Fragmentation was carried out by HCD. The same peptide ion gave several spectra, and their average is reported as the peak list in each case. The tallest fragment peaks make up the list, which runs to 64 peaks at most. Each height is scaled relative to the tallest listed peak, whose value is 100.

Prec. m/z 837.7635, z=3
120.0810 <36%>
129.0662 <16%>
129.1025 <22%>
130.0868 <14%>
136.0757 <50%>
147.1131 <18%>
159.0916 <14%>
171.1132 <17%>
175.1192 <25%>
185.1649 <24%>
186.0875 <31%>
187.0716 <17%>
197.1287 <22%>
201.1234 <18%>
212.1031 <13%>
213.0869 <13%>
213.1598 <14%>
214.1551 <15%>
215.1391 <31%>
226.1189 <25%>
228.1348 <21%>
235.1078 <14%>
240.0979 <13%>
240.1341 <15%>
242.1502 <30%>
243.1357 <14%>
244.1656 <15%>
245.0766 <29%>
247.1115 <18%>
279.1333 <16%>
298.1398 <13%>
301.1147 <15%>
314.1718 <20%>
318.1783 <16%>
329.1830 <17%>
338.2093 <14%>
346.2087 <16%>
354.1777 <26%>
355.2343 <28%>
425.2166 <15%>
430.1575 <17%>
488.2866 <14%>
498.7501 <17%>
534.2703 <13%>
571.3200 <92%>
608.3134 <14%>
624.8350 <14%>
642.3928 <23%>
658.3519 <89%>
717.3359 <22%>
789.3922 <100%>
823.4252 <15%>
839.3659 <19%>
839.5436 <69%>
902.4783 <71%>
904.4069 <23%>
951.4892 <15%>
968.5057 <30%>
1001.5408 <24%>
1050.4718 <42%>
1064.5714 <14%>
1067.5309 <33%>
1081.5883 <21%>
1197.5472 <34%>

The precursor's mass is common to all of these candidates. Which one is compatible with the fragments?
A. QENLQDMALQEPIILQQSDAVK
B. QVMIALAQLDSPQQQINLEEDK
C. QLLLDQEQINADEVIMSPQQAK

C.

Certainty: 0.99
Fragment annotation: y7 (789.3922), y5 (571.3200), y6 (658.3519), y8 (902.4783), b2 (242.1502), b8 (968.5057), b3 (355.2343), int(PQQ) (354.1777), y9 (1001.5408), y1-H2O (129.1025), b9 (1081.5883), y1 (147.1131), y2-NH3 (201.1234), y3-NH3 (329.1830), int(NADE) (430.1575), y3 (346.2087), int(NAD) (301.1147), a2 (214.1551), int(PQQA) (425.2166), b7-NH3 (823.4252), b3-NH3 (338.2093), b9-NH3 (1064.5714), y1-NH3 (130.0868)